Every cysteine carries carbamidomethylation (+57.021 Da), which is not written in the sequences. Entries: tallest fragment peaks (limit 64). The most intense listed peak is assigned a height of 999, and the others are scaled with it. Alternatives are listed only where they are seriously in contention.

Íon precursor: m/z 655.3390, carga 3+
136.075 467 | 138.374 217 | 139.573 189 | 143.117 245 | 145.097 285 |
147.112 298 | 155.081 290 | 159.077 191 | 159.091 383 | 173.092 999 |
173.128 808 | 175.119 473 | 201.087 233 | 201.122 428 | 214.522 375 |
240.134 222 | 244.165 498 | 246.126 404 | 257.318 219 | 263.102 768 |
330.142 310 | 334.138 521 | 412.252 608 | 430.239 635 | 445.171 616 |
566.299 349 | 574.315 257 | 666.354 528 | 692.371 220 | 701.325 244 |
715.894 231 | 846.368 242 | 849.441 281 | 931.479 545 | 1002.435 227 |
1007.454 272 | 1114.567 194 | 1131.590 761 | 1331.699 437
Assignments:
| m/z | ion |
|---|---|
| 147.11 | y1 +K |
| 574.32 | y5 |
| 931.48 | y8 +NDK |
| 1131.59 | y10 +SI |
| 566.30 | y10^2 |
| 1331.70 | y12 +SI |
| 666.35 | y12^2 |
| 715.89 | y13^2 +V |
| 201.09 | b2 +EA |
| 201.12 | y2-NH3 |
| 1114.57 | y10-NH3 |
| 330.14 | b3-H2O |
| 445.17 | b4-H2O |
| 173.09 | a2 |
| 334.14 | int AFD |
Peptide: EAFDAVSISINDKELNAK (0.90)
Chemical formula: C85H138N22O31
Cleavages seen: 7 of 17
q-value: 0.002
Measured neutral mass: 1962.995 Da
Residues whose order the peaks leave open: E1-A2, F3-A5, S7-I8, S9-I10, N11-K13, E14-A17

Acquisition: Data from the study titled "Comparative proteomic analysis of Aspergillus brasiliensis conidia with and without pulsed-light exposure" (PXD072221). Derived from Aspergillus brasiliensis CBS 101740. Recorded for this sample: strain: CBS 101740; material: conidia; treatment: untreated control; dose: 0 J/cm2. Digestion enzyme: trypsin. Acquisition was done on Q Exactive HF.